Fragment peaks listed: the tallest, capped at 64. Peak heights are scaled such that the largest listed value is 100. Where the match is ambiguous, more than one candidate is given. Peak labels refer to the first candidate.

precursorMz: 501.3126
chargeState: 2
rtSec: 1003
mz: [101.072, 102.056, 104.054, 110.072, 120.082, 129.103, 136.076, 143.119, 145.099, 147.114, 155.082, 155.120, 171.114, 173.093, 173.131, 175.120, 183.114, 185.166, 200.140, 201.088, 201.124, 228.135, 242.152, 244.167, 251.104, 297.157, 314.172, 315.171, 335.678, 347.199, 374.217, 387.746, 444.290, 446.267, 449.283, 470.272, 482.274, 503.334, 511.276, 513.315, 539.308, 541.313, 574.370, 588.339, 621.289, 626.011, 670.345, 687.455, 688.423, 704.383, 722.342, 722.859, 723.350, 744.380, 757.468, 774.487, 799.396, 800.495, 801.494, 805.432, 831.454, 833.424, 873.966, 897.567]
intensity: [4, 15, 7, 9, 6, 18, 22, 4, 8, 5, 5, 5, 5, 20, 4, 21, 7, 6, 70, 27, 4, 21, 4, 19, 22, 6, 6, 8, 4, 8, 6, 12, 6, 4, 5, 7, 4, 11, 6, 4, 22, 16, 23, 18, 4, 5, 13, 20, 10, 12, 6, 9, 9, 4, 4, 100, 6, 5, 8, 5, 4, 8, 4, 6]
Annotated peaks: {"y1": 175.120, "a2": 200.140, "b2": 228.135, "b3-H2O": 297.157, "b3": 315.171, "y7++": 387.746, "y8++": 444.290, "y4": 503.334, "y5": 574.370, "y6": 687.455, "y7-NH3": 757.468, "y7": 774.487}
Top hit: NISLASLKR [confident]
Mods: none | Theoretical neutral mass: 1000.6029 Da | Error: +7.7 ppm | Explained intensity: 40% | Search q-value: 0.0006 | From protein: ABC transporter (DEACI_1348, A0A8S0X4R3) | Protein positions: 364-372 | Organism: Acididesulfobacillus acetoxydans | Measured neutral mass: 1000.611 Da | Residues whose order the peaks leave open: S6-K8
Probably mixed in: AELVAAVAEK/2 at m/z 500.79, with y1 147.114, b2 201.088, b3 314.172, y4 446.267, y6 588.339, y8 800.495

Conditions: The sample analysed here came from Acididesulfobacillus acetoxydans. Conditions of this sample: strain: DSM 29876; material: cells; medium: anoxic basal medium with glycerol and yeast extract; time: mid-exponential phase; treatment: nitrate as electron acceptor (20 mM nitrate). Cleavage enzyme: trypsin. Acquired on Orbitrap Exploris 480 with HCD.